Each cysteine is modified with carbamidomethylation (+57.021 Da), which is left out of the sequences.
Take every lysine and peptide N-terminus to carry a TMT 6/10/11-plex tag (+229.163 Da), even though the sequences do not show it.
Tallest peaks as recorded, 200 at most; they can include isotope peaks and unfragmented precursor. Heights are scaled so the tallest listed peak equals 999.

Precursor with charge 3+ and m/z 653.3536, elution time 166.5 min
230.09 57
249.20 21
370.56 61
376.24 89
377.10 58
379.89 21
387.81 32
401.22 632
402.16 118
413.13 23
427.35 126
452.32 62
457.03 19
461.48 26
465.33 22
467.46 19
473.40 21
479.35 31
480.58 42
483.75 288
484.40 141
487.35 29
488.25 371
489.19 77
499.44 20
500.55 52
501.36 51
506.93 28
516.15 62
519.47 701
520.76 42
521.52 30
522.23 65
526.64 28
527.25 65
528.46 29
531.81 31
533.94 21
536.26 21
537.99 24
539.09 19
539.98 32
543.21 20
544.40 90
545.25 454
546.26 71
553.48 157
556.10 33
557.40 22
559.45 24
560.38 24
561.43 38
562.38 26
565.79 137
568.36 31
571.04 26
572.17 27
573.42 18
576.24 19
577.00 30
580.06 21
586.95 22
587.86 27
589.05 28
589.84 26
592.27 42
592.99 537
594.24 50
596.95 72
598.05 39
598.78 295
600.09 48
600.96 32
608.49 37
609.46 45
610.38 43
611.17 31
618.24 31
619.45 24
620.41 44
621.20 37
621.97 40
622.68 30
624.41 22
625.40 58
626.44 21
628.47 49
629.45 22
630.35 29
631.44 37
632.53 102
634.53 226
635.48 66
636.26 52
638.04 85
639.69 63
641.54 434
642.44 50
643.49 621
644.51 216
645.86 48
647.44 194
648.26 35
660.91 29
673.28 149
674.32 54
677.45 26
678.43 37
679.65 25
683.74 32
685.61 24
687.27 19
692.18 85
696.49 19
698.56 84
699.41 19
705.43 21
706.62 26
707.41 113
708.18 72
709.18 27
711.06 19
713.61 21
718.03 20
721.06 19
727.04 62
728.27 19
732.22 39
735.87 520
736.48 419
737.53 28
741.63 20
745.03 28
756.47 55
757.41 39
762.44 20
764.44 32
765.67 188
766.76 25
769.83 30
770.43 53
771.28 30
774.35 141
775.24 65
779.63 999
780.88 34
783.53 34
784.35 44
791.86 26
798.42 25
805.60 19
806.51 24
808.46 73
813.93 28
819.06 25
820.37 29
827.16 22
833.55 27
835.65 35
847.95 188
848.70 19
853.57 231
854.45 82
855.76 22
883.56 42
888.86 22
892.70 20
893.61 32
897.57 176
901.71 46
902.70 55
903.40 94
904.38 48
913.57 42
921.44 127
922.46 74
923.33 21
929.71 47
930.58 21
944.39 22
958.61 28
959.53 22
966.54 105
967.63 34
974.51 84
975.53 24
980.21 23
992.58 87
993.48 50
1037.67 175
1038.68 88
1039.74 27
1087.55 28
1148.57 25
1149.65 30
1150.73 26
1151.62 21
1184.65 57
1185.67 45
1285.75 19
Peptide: VANEPILAFTQGSPER, probability 0.99
Modified residues: only the fixed ones
Molecular formula: C84[13C]4H141N22[15N]O27
Theoretical neutral mass: 1957.0472 Da
Precursor error: -4.2 ppm
Cleavages seen: 8 of 15
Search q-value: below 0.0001
Order not fixed by the main ion series: V1-I6, P14-R16
Peak annotations: y3 at 401.22; y3 iso1 at 402.16; b6^2 at 427.35; b7^2 at 483.75; y4 at 488.25; y4 iso1 at 489.19; b8^2 at 519.47; y10-H2O^2 at 544.40; y5 at 545.25; y5 iso1 at 546.26; y10^2 at 553.48; b9^2 at 592.99; b10-H2O^2 at 634.53; b10^2 at 643.49; parent-H2O^3 at 647.44; y6 at 673.28; y6 iso1 at 674.32; b11-H2O^2 at 698.56; b11^2 at 707.41; b12^2 at 735.87; y7 at 774.35; y7 iso1 at 775.24; b13^2 at 779.63; b6 at 853.57; b6 iso1 at 854.45; y8-H2O at 903.40; y8 at 921.44; y8 iso1 at 922.46; b7 at 966.54; b7 iso1 at 967.63; y9-H2O at 974.51; y9-H2O iso1 at 975.53; y9 at 992.58; y9 iso1 at 993.48; b8 at 1037.67; b8 iso1 at 1038.68; b9 at 1184.65; b9 iso1 at 1185.67; b10 at 1285.75

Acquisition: The sample was obtained from Rattus norvegicus. The sample: strain: Han Wistar (RjHan:WI); time: 12 weeks on diet; diet: CDAA and CSAA animals mixed in one TMT plex. Proteolysis: trypsin. Acquisition: CID on Orbitrap Fusion Lumos. Low-resolution MS/MS; allow 0.5 m/z on fragment masses.